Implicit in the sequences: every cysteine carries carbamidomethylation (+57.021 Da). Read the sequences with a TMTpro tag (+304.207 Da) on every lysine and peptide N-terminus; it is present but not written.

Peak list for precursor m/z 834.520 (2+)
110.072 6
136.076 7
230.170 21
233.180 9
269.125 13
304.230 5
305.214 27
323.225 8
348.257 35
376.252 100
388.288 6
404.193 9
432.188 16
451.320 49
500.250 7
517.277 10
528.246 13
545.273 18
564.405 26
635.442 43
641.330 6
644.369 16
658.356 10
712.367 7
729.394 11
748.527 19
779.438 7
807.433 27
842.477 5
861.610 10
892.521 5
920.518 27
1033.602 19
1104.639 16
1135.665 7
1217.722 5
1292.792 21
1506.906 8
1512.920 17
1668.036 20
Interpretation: APGNYLIAIK, firm
Modified residues: only the fixed ones | Chemical formula: C66[13C]14H132N14[15N]4O19 | Theoretical neutral mass: 1667.0267 Da | Intensity explained: 78% | Backbone bonds with an ion: 7 of 9 | Protein match: Filamin-C (FLNC, Q14315) | Protein positions: 2567-2576 | Cleavage: one end was not made by the enzyme
Peak assignments: 376.252: b1, 451.320: y1, 635.442: y3, 348.257: a1, 807.433: b5, 305.214: cleaved tag, 920.518: b6, 564.405: y2, 1292.792: y9, 1668.036: parent, 1033.602: b7, 748.527: y4, 545.273: int. PGNYL, 1104.639: b8, 644.369: b4, 432.188: int. PGNY, 269.125: int. PGN, 658.356: int. PGNYLI, 861.610: y5, 136.076: imm(Y), 779.438: a5, 1217.722: b9, 892.521: a6

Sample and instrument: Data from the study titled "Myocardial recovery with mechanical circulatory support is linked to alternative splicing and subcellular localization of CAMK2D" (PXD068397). Material from Homo sapiens was analysed. The sample was digested using trypsin. Data were collected on Q Exactive HF-X. Where isotope peaks gave a fragment's charge, it was converted to its singly charged m/z.